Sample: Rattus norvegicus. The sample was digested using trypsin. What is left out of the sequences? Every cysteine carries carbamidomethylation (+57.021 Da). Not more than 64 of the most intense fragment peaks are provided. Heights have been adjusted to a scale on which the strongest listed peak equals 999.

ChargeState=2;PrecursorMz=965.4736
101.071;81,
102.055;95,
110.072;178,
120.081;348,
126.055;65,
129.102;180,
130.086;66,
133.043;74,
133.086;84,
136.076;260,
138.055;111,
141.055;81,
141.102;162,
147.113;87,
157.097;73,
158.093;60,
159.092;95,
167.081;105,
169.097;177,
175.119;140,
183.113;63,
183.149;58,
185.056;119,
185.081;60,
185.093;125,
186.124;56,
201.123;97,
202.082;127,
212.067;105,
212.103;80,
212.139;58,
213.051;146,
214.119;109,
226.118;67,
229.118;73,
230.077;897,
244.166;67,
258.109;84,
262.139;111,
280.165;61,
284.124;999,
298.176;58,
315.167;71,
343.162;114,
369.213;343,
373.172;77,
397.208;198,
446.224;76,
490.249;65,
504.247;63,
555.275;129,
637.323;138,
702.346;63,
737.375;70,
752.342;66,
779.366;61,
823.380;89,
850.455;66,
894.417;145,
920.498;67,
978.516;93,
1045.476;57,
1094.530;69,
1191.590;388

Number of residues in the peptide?
18 residues in total.

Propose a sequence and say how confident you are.
DNIPADLPSIAADFVEDK, secure

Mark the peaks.
102.055 (imm. E); 120.081 (imm. F); 129.102 (y1-H2O); 130.086 (y1-NH3); 147.113 (y1); 202.082 (a2); 212.067 (b2-H2O); 213.051 (b2-NH3); 230.077 (b2); 258.109 (int(AAD)); 262.139 (y2); 280.165 (int(LPS-H2O)); 284.124 (int(PAD)); 298.176 (int(LPS)); 315.167 (a3); 343.162 (b3); 369.213 (int(PSIA)); 373.172 (y3-H2O); 397.208 (int(IPAD)); 490.249 (y4); 504.247 (y9 2+); 555.275 (int(PSIAAD)); 637.323 (y5); 752.342 (y6); 823.380 (y7); 894.417 (y8); 1094.530 (y10); 1191.590 (y11)

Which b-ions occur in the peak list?
b2 and b3.

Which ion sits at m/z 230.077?
Peak m/z 230.077 -> b2: the first 2 residues (DN), charge 1+.

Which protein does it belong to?
Albumin (Alb, P02770), residues 320 to 337.